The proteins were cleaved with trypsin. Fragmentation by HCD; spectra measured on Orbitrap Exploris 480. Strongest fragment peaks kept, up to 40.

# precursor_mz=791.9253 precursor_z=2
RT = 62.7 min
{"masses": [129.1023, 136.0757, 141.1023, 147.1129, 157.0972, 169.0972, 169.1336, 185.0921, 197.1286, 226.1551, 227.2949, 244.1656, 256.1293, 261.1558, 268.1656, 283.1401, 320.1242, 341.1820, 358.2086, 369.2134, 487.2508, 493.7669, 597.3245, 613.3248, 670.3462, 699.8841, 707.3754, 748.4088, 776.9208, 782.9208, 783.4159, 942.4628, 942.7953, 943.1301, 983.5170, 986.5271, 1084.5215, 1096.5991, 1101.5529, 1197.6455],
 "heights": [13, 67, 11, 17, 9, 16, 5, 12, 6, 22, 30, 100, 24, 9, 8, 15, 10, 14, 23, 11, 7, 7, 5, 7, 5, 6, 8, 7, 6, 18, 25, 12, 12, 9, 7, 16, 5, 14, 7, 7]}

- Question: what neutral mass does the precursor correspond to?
  The value is 1581.836 Da, the product of (m/z − 1.00728) and 2.

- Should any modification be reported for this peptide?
  No, there is none to report.

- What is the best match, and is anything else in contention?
  SPALLDRETLENPK
Confidence: very high, 99%

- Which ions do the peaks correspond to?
  - 129.1023: y1-H2O
- 141.1023: internal PA-CO
- 147.1129: y1
- 157.0972: a2
- 169.0972: internal PA
- 185.0921: b2
- 226.1551: y2-H2O
- 244.1656: y2
- 256.1293: b3
- 341.1820: y3-NH3
- 358.2086: y3
- 369.2134: b4
- 487.2508: y4
- 493.7669: y8++
- 597.3245: b6
- 613.3248: b11++
- 670.3462: b12++
- 699.8841: y12++
- 748.4088: y13++
- 782.9208: parent-H2O++
- 783.4159: parent-NH3++
- 983.5170: b9
- 986.5271: y8
- 1084.5215: y9-NH3
- 1096.5991: b10
- 1101.5529: y9

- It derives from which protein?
  Cadherin-13 (CDH13, P55290), residues 313 to 326.

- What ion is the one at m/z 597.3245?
  The ion b6 gives the peak at m/z 597.3245; it corresponds to the first 6 residues (SPALLD), charge 1+.